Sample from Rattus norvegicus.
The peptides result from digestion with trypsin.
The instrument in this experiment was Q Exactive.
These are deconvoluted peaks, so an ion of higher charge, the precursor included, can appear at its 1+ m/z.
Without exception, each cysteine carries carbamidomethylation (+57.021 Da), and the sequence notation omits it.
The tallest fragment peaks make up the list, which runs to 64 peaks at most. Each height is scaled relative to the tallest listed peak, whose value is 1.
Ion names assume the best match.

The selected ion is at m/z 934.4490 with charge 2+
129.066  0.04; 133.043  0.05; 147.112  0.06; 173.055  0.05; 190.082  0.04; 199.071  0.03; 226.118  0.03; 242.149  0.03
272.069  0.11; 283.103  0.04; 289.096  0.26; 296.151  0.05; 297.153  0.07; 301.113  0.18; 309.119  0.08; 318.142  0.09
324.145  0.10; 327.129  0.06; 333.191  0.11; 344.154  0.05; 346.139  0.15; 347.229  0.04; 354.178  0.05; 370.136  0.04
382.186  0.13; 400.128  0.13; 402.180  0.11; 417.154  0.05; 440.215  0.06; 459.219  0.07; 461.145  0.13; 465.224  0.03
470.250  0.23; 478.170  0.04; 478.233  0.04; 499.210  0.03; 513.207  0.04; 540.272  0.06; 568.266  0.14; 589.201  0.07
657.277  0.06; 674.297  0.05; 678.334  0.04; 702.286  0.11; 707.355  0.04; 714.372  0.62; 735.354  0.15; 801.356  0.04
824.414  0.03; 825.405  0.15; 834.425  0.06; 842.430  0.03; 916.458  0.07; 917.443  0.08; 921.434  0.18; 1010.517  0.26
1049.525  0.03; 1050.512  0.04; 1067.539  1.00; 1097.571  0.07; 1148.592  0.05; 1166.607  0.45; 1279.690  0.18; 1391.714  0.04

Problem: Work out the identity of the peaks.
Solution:
ion	m/z
y1	147.11
y2	333.19
y3	470.25
y5	714.37
y6	842.43
y8	1010.52
y9	1067.54
y10	1166.61
y11	1279.69
b2	173.06
b3	301.11
b4	461.15
b5	589.20
b6	702.29
b7	801.36
y6-NH3	825.41
y9-NH3	1050.51
b3-H2O	283.10
QP internal	226.12
QL internal	242.15
QC internal	289.10
HW-CO internal	296.15
PAQ internal	297.15
HW internal	324.15
GPAQ internal	354.18
PFH internal	382.19
CQL internal	402.18
QCQ internal	417.15
PFHW internal	568.27
PAQPFH internal	678.33
Imm-C(cam)	133.04

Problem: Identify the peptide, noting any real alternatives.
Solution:
- GDQCQLVGPAQPFHWK (0.99)

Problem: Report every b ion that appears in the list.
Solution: b2, b3, b4, b5, b6 and b7.